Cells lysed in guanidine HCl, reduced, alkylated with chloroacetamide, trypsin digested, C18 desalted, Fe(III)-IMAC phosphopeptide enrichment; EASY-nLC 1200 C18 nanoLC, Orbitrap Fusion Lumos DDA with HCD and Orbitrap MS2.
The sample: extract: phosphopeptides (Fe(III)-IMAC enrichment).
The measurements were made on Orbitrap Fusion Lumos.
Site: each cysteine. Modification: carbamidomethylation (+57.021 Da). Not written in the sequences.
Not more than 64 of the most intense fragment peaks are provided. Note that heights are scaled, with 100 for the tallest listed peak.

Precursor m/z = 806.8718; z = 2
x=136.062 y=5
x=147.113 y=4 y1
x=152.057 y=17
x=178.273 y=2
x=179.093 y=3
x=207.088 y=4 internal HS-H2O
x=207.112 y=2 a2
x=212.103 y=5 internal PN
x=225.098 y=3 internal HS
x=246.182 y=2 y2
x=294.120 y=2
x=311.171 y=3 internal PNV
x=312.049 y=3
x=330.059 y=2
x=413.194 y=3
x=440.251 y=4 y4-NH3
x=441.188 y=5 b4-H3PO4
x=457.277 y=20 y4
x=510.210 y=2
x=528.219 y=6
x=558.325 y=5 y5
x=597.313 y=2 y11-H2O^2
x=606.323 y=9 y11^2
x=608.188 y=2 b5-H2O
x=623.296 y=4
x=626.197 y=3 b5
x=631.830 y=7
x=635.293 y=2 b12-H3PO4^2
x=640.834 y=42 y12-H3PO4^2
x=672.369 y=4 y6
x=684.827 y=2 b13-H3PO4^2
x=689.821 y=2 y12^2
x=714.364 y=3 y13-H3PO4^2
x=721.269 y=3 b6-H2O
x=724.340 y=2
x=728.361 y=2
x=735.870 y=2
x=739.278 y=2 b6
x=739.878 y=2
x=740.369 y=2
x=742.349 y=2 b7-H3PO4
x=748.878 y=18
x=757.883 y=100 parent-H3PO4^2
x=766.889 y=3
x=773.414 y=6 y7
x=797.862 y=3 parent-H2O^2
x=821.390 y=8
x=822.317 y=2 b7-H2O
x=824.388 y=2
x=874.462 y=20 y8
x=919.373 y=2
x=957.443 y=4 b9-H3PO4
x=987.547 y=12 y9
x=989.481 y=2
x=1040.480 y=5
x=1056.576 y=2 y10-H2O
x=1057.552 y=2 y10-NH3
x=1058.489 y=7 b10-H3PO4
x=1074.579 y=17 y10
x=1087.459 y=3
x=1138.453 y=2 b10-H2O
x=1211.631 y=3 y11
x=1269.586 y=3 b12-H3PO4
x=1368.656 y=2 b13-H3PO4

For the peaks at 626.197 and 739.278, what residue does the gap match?
Gap of 113.081 observed, consistent with residue mass 113.084 for leucine or isoleucine (L/I).

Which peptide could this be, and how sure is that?
SFS[Phospho]HSITTNTPNVK (98%)

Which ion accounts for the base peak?
Peak at m/z 757.883, assigned parent-H3PO4^2: the whole peptide after loss of phosphoric acid.

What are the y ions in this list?
y1, y2, y4, y5, y6, y7, y8, y9, y10, y11 and y12.

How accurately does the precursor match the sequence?
The error is -0.2 ppm relative to the theoretical m/z of 806.8720.